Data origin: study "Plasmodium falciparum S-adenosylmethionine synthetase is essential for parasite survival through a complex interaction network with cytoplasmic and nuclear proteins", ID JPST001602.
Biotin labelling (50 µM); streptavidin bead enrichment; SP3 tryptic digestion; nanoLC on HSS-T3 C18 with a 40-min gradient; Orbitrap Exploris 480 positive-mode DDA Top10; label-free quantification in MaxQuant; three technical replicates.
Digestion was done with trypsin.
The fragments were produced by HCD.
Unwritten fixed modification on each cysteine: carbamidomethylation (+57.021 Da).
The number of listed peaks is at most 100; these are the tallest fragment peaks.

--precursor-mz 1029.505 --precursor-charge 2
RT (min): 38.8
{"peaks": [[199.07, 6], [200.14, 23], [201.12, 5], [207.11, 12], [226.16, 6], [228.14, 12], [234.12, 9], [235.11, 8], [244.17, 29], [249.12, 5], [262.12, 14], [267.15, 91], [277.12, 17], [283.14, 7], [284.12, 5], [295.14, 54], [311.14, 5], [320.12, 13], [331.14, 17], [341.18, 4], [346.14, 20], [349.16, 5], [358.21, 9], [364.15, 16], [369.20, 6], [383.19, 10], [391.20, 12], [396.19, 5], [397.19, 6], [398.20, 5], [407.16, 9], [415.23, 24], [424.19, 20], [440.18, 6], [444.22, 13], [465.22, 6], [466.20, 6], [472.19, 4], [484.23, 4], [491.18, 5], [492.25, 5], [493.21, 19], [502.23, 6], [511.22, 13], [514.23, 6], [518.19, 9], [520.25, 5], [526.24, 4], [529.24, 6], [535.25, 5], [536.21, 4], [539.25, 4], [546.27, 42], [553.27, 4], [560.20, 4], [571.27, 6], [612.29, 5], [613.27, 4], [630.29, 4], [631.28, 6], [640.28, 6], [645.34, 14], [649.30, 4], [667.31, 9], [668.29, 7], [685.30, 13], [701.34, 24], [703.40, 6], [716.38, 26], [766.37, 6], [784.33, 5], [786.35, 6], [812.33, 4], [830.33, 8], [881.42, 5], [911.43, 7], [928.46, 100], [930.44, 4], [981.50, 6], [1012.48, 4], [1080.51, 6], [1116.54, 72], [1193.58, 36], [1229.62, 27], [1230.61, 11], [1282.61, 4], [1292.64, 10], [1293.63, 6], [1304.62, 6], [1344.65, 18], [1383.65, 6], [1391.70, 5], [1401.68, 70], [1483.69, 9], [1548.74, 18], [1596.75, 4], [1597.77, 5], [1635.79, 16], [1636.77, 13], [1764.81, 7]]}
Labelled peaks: 200.14 is a2, 228.14 is b2, 391.20 is b3, 520.25 is b4-H2O, 649.30 is b5-H2O, 667.31 is b5, 703.40 is y6, 766.37 is b6, 981.50 is y8, 1193.58 is y10, 1292.64 is y11, 1391.70 is y12
Suggested sequence: NIYFEVVPDYDNLESIK [90%]
Chemical formula: C95H140N20O31
Calculated mass: 2056.9993 Da